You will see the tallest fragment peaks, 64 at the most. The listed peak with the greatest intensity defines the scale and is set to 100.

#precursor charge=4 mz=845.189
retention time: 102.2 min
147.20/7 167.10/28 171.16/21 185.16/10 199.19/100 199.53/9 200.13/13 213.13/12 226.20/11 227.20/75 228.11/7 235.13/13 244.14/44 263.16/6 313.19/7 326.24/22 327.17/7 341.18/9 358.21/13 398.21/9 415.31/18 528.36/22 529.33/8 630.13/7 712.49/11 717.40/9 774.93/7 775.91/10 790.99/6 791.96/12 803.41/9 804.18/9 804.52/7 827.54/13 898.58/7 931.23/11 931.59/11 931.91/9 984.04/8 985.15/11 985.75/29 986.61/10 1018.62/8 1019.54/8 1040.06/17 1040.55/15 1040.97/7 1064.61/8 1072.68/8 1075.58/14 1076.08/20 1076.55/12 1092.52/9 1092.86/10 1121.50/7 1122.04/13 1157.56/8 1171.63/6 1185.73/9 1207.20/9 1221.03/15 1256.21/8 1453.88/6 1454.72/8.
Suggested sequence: LLVVYPWTQRFFEH[Carbamidomethyl]FGDLSSADAILGNPK (45%) / LLVVYPWTQRFFE[Carbamidomethyl]HFGDLSSADAILGNPK (15%) / LLVVYPWTQRFFEHFGD[Carbamidomethyl]LSSADAILGNPK (10%)
Observed mass: 3376.727 Da
Ions assigned under the best match:
  147.20 y1
  244.14 y2
  358.21 y3
  415.31 y4
  528.36 y5
  712.49 y7
  827.54 y8
  898.58 y9
  1185.73 y12
  985.15 y25+++
  227.20 b2
  326.24 b3
  775.91 b12++
  226.20 y2-H2O
  341.18 y3-NH3
  398.21 y4-NH3
  199.19 a2
  1072.68 y11 or a9
  529.33 y5 isotope

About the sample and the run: The digestion used trypsin. Ion dissociation was performed by HCD. Expect fragment mass errors of up to 0.5 m/z.